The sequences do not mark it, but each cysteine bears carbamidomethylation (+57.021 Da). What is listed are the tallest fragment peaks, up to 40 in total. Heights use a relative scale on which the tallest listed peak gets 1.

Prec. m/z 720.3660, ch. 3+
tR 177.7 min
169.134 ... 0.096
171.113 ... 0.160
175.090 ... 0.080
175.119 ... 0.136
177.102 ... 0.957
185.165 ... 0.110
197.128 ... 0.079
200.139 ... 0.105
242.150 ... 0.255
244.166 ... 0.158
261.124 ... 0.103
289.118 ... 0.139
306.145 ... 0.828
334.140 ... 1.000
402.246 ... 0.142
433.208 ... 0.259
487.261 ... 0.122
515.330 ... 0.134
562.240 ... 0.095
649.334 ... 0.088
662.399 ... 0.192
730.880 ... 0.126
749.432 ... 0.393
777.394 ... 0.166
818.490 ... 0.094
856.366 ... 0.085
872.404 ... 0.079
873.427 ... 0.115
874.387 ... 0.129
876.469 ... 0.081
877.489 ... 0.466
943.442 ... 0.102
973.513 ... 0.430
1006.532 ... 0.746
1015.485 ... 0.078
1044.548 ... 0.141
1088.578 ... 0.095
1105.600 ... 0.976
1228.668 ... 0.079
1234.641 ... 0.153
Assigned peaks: {"175.119": "y1+", "649.334": "y5+", "777.394": "y6+", "876.469": "y7+", "973.513": "y8+", "487.261": "y8++", "1044.548": "y9+", "874.387": "b9+", "856.366": "b9-H2O+"}
Suggested sequence: SAGAEELDTLQAPVQMTLER - 0.90
Modified residues: none; Chemical formula: C90H151N25O34S; Monoisotopic mass: 2158.0576 Da; Cleavages seen: 7 of 19; Observed mass: 2158.076 Da

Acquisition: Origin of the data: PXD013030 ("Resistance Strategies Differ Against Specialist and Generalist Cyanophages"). Sample conditions: organism: Synechococcus; treatment: cyanophage infection. Digest: trypsin. Precursors were fragmented using HCD; instrument: Q Exactive.